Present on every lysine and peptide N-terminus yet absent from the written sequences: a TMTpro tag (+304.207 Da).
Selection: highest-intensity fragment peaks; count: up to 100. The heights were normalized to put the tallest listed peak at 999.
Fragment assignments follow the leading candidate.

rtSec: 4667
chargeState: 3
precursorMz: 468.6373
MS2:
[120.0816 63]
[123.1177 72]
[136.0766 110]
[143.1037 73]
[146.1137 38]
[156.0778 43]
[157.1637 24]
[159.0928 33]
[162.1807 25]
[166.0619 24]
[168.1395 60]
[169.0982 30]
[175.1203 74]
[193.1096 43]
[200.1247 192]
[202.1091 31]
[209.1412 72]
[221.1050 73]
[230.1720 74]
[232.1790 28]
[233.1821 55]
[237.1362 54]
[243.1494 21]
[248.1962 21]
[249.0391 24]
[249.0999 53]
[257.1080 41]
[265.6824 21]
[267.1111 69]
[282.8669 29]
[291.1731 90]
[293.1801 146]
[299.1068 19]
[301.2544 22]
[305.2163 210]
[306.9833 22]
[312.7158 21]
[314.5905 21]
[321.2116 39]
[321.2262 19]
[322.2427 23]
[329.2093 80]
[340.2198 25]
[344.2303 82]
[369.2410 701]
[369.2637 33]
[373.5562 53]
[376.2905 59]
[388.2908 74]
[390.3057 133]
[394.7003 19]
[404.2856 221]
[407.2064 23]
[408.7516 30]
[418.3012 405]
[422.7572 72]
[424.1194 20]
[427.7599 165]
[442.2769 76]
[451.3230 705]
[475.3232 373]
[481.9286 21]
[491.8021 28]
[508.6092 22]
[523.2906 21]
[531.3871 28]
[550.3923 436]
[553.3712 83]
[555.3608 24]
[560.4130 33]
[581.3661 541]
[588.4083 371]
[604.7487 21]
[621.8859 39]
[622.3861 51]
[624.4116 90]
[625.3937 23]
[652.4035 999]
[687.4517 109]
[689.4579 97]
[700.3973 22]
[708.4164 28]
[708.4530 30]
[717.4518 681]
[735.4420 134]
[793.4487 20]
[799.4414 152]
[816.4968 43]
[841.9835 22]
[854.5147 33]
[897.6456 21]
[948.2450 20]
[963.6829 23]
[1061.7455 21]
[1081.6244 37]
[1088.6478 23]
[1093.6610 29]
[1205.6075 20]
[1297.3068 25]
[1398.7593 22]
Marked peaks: 451.3230 [y1], 550.3923 [y2], 687.4517 [y3], 344.2303 [y3++], 816.4968 [y4], 408.7516 [y4++], 404.2856 [b1], 475.3232 [b2], 588.4083 [b3], 717.4518 [b4], 854.5147 [b5], 427.7599 [b5++], 491.8021 [y6-H2O++], 376.2905 [a1], 560.4130 [a3], 689.4579 [a4], 305.2163 [intact tag]
Plausible peptides:
#1 VALEHVK, probability 0.99
Theoretical neutral mass: 1402.8793 Da; Explained intensity: 37%; Bonds covered: 6 of 6; Taxon: Mus musculus; Neutral mass: 1402.890 Da; Residues the ladder does not order: none

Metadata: Source organism: Mus musculus. Protein digestion was performed with trypsin. Acquisition details: instrument Orbitrap Exploris 480, fragmentation HCD.